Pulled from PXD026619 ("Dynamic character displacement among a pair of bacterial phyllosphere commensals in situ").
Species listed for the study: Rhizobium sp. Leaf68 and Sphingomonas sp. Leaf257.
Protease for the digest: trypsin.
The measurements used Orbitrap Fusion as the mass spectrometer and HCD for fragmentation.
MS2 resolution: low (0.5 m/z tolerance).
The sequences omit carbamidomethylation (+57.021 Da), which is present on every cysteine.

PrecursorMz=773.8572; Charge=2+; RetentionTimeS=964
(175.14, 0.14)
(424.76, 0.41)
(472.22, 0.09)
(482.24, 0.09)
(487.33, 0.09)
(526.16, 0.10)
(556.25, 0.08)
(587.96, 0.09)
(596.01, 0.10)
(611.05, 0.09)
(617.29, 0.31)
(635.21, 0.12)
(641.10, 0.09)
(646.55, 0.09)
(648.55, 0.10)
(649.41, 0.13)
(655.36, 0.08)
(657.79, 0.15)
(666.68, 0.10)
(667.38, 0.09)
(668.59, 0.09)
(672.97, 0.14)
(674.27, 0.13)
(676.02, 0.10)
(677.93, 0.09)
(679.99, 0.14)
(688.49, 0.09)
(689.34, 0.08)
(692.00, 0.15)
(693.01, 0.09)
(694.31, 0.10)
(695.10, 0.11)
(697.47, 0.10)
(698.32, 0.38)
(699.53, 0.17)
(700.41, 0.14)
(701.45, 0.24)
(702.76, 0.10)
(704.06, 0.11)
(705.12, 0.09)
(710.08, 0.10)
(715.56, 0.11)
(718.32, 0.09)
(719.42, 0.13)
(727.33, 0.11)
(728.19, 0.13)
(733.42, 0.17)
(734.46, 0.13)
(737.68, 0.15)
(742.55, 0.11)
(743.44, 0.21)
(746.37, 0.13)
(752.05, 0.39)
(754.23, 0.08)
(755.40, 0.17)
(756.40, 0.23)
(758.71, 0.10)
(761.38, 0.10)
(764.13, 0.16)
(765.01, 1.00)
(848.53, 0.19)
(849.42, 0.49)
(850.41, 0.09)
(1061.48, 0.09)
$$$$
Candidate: MTPRPDHGETSYR
How sure: firm
Other candidates: none close
Modified residues: none
Theoretical neutral mass: 1545.6994 Da
Error: +0.3 ppm
Share of listed intensity explained: 27%
Cleavages seen: 6 of 12
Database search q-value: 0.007
Protein match: SDR family oxidoreductase (N4G62_01790, A0ABU5LLE8)
Protein positions: 30-42
Marked peaks: 175.14: y(1), 526.16: y(4), 655.36: y(5), 849.42: y(7), 1061.48: y(9), 657.79: y(11)(2+), 698.32: b(6), 694.31: y(6)-18, 765.01: parent-18(2+), 850.41: y(7) iso1